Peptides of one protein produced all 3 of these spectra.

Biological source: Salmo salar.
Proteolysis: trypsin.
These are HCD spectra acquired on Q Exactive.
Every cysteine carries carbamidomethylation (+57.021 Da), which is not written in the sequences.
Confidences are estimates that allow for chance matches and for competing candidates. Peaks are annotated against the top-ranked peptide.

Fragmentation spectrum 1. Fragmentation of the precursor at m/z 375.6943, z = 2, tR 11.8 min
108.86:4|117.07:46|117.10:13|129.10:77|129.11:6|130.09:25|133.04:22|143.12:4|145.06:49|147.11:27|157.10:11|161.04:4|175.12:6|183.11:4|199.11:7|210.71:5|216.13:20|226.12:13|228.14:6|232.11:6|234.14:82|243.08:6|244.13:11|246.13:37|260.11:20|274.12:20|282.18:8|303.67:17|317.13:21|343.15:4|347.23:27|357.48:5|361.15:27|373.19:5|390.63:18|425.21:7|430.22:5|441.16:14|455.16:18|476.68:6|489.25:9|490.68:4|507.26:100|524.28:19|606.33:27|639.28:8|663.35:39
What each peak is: y1+ +K at 147.11; y2+ +S at 234.14; y3+ +L at 347.23; y4+ +C at 507.26; y5+ +V at 606.33; y5++ at 303.67; y6+ +G at 663.35; b2+ +SG at 145.06; b3+ +V at 244.13; y1-H2O+ at 129.10; y1-NH3+ at 130.09; y4-H2O+ at 489.25; b3-H2O+ at 226.12; a2+ at 117.07; a3+ at 216.13; internal-GV at 157.10; internal-VC-CO at 232.11; internal-CL-CO at 246.13; internal-VC at 260.11; internal-CL at 274.12; internal-GVC at 317.13; internal-CLS at 361.15; internal-VCL at 373.19; immonium C(cam) at 133.04
Peptide candidates:
#1 SGVCLSK: 99%

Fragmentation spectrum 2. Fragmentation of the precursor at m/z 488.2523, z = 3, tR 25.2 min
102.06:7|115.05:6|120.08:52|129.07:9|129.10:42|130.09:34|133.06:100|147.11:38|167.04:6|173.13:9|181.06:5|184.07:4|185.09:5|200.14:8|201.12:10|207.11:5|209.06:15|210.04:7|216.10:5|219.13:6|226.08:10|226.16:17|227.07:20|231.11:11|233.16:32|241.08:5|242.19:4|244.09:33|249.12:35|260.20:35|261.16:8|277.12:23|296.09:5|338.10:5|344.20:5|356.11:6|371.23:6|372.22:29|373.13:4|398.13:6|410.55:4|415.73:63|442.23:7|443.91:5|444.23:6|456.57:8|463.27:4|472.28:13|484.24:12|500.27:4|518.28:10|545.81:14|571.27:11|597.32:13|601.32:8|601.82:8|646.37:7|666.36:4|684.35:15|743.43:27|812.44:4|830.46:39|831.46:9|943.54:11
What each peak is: y1+ +K at 147.11; y2+ +I at 260.20; y4+ +EE at 518.28; y5+ +K at 646.37; y6+ +P at 743.43; y6++ at 372.22; y7+ +S at 830.46; y7++ at 415.73; y8+ +I at 943.54; y8++ at 472.28; y9++ +F at 545.81; b2+ +DQ at 244.09; b3+ +E at 373.13; y1-H2O+ at 129.10; y1-NH3+ at 130.09; y2-H2O+ at 242.19; y3-H2O+ at 371.23; y4-H2O+ at 500.27; y7-H2O+ at 812.44; y8-H2O++ at 463.27; y10-H2O++ at 601.32; y10-NH3++ at 601.82; b2-H2O+ at 226.08; b2-NH3+ at 227.07; b3-NH3+ at 356.11; a2+ at 216.10; internal-IS-CO at 173.13; internal-SP at 185.09; internal-IS at 201.12; internal-PK at 226.16; internal-FI-CO at 233.16; internal-EF-CO at 249.12; internal-FI at 261.16; internal-EF at 277.12; internal-SPKE at 442.23; internal-PKEE at 484.24; internal-PKEEI at 597.32; immonium E at 102.06; immonium F at 120.08
Peptide candidates:
#1 DQEFISPKEEIK: 99%

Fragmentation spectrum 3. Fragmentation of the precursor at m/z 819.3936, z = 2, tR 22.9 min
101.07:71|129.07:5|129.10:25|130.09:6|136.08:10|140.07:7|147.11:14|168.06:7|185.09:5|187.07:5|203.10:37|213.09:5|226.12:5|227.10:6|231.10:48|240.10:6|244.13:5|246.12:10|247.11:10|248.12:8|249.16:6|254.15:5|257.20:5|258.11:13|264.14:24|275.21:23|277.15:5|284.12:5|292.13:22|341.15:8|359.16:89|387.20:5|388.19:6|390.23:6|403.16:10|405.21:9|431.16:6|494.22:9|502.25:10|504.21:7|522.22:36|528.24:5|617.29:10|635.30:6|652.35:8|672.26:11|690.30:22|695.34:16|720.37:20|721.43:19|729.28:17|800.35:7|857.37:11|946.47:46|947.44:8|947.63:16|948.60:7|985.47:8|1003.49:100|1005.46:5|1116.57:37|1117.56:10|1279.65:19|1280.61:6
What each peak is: y1+ +K at 147.11; y2+ +K at 275.21; y3+ +D at 390.23; y6+ +GCL at 720.37; y8+ +PE at 946.47; y9+ +G at 1003.49; y9++ at 502.25; y10+ +L at 1116.57; b2+ +TE at 231.10; b3+ +Q at 359.16; b4+ +Y at 522.22; b5+ +L at 635.30; y1-H2O+ at 129.10; y1-NH3+ at 130.09; y2-H2O+ at 257.20; y9-H2O+ at 985.47; y12-H2O++ at 695.34; b2-H2O+ at 213.09; b3-H2O+ at 341.15; b4-H2O+ at 504.21; b5-H2O+ at 617.29; a2+ at 203.10; a4+ at 494.22; internal-EG at 187.07; internal-PE at 227.10; internal-EQ-H2O at 240.10; internal-DK at 244.13; internal-YL-CO at 249.16; internal-EQ at 258.11; internal-QY-CO at 264.14; internal-YL at 277.15; internal-GPE at 284.12; internal-QY at 292.13; internal-QYL at 405.21; internal-PEGCLD at 672.26; immonium Q at 101.07; immonium Y at 136.08
Peptide candidates:
#1 TEQYLGPEGCLDKK: 99%

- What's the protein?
  LOW QUALITY PROTEIN: complement factor I (cfi, A0ABM3EF61).

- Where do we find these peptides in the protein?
  TEQYLGPEGCLDKK (101-114), SGVCLSK (358-364), DQEFISPKEEIK (398-409).

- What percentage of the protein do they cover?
  33 of 687 residues (5%).